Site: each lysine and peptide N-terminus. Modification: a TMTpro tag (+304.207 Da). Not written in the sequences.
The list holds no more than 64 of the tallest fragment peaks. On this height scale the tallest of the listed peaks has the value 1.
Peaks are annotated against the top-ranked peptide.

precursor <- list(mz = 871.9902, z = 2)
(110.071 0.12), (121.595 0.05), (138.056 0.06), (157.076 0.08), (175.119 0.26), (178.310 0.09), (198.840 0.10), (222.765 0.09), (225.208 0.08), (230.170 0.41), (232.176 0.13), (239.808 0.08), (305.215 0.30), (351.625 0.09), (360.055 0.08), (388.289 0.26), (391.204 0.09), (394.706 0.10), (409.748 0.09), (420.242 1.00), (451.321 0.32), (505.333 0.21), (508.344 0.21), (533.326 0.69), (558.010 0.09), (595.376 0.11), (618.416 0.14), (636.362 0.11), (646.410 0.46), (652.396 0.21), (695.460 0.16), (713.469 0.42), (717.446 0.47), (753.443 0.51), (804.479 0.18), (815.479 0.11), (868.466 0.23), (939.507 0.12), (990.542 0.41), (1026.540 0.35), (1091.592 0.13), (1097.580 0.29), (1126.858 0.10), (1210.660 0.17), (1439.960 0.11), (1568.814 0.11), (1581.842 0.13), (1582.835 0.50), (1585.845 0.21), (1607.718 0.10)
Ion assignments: 451.321 y1 +K; 508.344 y2 +G; 595.376 y3 +S; 652.396 y4 +G; 753.443 y5 +T; 868.466 y6 +D; 939.507 y7 +A; 1026.540 y8 +S; 1097.580 y9 +A; 1210.660 y10 +L; 420.242 b1 +D; 533.326 b2 +I; 646.410 b3 +L; 717.446 b4 +A; 804.479 b5 +S; 990.542 b7 +AD; 1091.592 b8 +T; 505.333 a2; 618.416 a3; 305.215 tag ion
Top hit: DILASADTGSGK
Assignment confidence: confident
Modified residues: only the fixed ones
Chemical formula: C62[13C]14H129N15[15N]4O26
Error: -2.8 ppm
Protein match: Probable ATP-dependent RNA helicase DDX59 (Ddx59, Q9DBN9)
Residues: 242-253
Stretches of unproven order: none

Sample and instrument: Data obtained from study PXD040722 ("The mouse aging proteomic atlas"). Taxonomy: Mus musculus. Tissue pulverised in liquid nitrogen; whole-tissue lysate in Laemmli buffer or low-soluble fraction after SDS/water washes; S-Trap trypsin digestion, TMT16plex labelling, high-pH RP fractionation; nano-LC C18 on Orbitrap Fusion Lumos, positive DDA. Sample conditions: strain: C57BL/6J; genotype: wild type; mixed in run: ages 6, 15, 24 and 30 months. Proteolysis: trypsin. MS used: Orbitrap Fusion Lumos.